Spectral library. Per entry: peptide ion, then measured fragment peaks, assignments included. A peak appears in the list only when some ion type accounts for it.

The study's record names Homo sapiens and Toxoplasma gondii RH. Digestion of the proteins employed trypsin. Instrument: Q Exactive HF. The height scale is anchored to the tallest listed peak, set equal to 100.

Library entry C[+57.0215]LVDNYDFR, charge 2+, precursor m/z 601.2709
120.081 2 Imm-F
133.043 1 a1
136.076 2 Imm-Y
175.120 4 y1
246.128 23 a2
274.123 7 b2
305.160 1 y2-NH3
322.188 21 y2
373.190 2 b3
437.216 3 y3
697.295 3 y5-NH3
714.321 32 y5
812.318 4 y6-NH3
829.348 54 y6
928.418 100 y7
1041.497 13 y8
Probability: 99%

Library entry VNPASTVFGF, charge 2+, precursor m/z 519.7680
120.081 100 Imm-F
166.087 61 y1
186.125 5 a2
205.098 18 y2-H2O
214.119 24 b2
223.108 58 y2
238.119 8 int(PAS-H2O)
256.129 19 int(PAS)
283.142 12 int(NPA)
304.164 6 int(VFG)
311.172 9 b3
354.214 8 a4
357.176 20 int(PAST)
365.185 8 b4-NH3
370.176 15 y3
382.211 35 b4
456.247 20 int(PASTV)
552.276 51 b6-H2O
570.291 17 b6
651.346 21 b7-H2O
Probability: 99%